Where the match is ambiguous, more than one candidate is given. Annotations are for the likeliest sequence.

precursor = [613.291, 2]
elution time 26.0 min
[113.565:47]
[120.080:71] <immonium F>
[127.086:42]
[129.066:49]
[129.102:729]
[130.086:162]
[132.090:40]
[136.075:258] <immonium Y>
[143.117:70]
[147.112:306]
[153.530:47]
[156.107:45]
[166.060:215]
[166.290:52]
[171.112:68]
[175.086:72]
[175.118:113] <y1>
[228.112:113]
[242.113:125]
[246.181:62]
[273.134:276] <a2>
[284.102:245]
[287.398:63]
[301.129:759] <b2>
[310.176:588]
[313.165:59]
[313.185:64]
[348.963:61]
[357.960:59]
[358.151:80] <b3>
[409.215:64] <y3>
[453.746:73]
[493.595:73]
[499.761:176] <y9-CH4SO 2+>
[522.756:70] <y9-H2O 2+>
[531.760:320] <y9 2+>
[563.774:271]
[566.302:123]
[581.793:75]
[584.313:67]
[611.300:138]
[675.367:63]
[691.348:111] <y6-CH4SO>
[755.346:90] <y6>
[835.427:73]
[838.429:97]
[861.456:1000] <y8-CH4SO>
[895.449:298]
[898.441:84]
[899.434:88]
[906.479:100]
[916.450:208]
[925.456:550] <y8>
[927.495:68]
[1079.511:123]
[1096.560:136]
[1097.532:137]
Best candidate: YHGLM[Oxidation]QAFSR, 99%
Mods: oxidation on M5
Formula: C54H80N16O15S
Monoisotopic mass: 1224.5710 Da
Share of listed intensity explained: 41%
Taxon: Flavobacterium johnsoniae
Precursor neutral mass: 1224.567 Da
Order not shown by the fragments: M5-A7, F8-S9

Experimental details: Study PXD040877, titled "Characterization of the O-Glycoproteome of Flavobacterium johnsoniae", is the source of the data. Species of origin: Flavobacterium johnsoniae UW101. Sample details: strain: UW101; extract: SDS-PAGE gel bands, trypsin digest. For digestion, trypsin was used. Spectra from Orbitrap Fusion Lumos.